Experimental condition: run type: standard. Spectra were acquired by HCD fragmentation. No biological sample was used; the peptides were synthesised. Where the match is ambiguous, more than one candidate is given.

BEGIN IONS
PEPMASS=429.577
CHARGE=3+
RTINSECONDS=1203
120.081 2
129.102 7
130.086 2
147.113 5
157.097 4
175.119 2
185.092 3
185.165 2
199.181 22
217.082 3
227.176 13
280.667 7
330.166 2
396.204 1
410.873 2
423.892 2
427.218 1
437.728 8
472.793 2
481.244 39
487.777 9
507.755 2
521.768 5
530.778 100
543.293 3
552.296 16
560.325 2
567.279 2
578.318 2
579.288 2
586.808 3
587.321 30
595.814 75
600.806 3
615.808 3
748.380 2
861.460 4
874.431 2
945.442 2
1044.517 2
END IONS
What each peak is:
| m/z | ion |
|---|---|
| 175.12 | y1 +R |
| 560.33 | y4 +QTR |
| 280.67 | y4^2+ |
| 437.73 | y8^2+ |
| 481.24 | y9^2+ +S |
| 530.78 | y10^2+ +V |
| 587.32 | y11^2+ +L |
| 227.18 | b2 +IL |
| 521.77 | y10-18^2+ |
| 578.32 | y11-18^2+ |
| 199.18 | a2 |
Call: ILVSGAADQTRR
ID confidence: 99%
Molecular formula: C53H95N19O18
Cleavages seen: 6 of 11
Residues whose order the peaks leave open: G5-D8, Q9-R11